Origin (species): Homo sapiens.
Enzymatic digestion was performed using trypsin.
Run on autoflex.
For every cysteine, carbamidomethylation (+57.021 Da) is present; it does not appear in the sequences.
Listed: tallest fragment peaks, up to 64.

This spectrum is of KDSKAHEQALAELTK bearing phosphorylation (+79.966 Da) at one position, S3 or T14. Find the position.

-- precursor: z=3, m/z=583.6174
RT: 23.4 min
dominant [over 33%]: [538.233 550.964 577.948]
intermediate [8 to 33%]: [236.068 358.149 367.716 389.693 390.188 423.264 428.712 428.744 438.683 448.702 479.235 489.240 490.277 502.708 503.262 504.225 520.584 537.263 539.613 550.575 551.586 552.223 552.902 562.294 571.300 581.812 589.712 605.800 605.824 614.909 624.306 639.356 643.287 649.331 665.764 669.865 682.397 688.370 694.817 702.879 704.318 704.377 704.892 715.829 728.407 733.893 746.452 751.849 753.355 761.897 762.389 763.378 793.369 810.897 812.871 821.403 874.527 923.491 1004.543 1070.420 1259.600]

The site is S3, that is, KDS[Phospho]KAHEQALAELTK. Ion evidence (b7^2 at 438.683, b8^2 at 502.708 and b9^2 at 538.233) fits S3, not T14.

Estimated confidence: 99%
Labelled peaks: {"b7-H3PO4^2": 389.693, "y8-NH3^2": 428.744, "b7^2": 438.683, "b9-H3PO4^2": 489.240, "b8^2": 502.708, "b9^2": 538.233, "prec-H3PO4^3": 550.964, "prec-NH3^3": 577.948, "y11^2": 605.824, "b6-H3PO4": 649.331, "y12^2": 669.865, "b12^2": 694.817, "y13-H3PO4^2": 704.377, "y7-NH3": 728.407, "y14-H3PO4^2": 761.897, "b14-NH3^2": 793.369, "y14^2": 810.897, "b11": 1259.600}